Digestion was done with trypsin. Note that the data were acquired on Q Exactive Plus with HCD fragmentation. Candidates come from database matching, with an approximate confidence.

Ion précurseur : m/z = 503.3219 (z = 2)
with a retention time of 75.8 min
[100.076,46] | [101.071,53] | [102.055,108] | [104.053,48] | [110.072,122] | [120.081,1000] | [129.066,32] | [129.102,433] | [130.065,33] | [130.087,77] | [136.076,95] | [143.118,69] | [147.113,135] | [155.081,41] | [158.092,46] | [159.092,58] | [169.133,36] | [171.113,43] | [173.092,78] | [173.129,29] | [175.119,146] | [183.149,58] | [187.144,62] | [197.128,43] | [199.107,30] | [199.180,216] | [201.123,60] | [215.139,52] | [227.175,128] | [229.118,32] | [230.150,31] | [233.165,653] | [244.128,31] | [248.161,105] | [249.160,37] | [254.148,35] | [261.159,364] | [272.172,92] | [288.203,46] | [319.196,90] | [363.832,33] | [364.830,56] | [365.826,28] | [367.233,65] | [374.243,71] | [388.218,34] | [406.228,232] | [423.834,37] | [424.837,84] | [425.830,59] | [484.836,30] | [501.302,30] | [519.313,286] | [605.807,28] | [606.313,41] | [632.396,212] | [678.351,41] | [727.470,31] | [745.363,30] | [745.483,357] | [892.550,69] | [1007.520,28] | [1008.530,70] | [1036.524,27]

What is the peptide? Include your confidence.
LFLIISATK 0.99

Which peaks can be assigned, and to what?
[(120.081, "imm(F)"), (233.165, "a2"), (129.102, "y1-H2O"), (261.159, "b2"), (745.483, "y7"), (519.313, "y5"), (406.228, "y4"), (199.180, "int. LI-CO"), (632.396, "y6"), (147.113, "y1"), (227.175, "int. LI"), (248.161, "y2"), (319.196, "y3"), (173.092, "int. AT"), (130.087, "y1-NH3"), (374.243, "b3"), (892.550, "y8"), (201.123, "int. IS"), (155.081, "int. AT-H2O"), (388.218, "y4-H2O"), (727.470, "y7-H2O"), (230.150, "y2-H2O"), (501.302, "y5-H2O"), (173.129, "int. IS-CO")]

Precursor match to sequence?
Calculation gives m/z 503.3208, hence an error of +2.2 ppm.

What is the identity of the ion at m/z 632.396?
m/z 632.396 = y6; the last 6 residues (IISATK), charge 1+.

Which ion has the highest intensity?
m/z 120.081 is identified as imm(F), representing the immonium ion of phenylalanine.